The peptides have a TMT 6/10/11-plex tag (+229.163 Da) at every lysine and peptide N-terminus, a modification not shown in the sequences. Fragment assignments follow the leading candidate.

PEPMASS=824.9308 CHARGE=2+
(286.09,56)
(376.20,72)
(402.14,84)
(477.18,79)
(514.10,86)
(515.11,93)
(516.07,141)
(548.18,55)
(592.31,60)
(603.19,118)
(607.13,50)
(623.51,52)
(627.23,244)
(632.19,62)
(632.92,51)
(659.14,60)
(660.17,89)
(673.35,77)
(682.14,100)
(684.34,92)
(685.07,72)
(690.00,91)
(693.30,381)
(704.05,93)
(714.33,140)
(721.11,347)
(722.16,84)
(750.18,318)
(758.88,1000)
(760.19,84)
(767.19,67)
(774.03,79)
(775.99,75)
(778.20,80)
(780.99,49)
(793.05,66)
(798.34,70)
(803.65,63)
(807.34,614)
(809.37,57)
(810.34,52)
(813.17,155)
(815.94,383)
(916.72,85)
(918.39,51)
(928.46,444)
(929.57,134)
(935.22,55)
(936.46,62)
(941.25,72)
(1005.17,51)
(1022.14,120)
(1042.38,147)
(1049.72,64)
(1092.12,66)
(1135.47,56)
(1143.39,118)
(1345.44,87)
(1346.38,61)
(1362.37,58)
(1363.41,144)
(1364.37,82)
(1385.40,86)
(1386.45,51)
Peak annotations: y5 = 607.13, y6 = 721.11, y8 = 935.22, y9 = 1022.14, y10 = 1135.47, y12 = 1362.37, b3 = 514.10, b4 = 627.23, b5 = 714.33, b7 = 928.46, b8 = 1042.38, b9 = 1143.39, b11 = 1385.40, y6-NH3 = 704.05, y9-NH3 = 1005.17, y12-NH3 = 1345.44, b6-NH3 = 798.34, parent-H2O++ = 815.94, y6 13C = 722.16, b7 13C = 929.57, y12-NH3 13C = 1346.38, b11 13C = 1386.45
Match: GQVLSTINTNQMN [confident]
Modified residues: only the fixed ones; Elemental formula: C65[13C]4H118N19[15N]O24S; Calculated mass: 1647.8453 Da; Precursor mass error: +1.1 ppm; Share of listed intensity explained: 36%; Bond coverage: 8 of 12; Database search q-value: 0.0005; Species: Homo sapiens; Termini: one end was not made by the enzyme; Stretches of unproven order: Q2-V3, T6-I7, N10-Q11, M12-N13

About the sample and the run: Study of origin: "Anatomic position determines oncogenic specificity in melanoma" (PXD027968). The sample derives from Homo sapiens. Sample conditions: strain: WM3918; material: melanoma cells; genotype: CRKL overexpression; extract: anti-V5 immunoprecipitation; multiplexed groups: V5-tagged CRKL bait (6 replicates) and untagged CRKL control (5 replicates). Digestion of the proteins employed trypsin. Fragmentation by CID; spectra measured on Orbitrap Fusion Lumos. Low-resolution MS/MS; allow 0.5 m/z on fragment masses.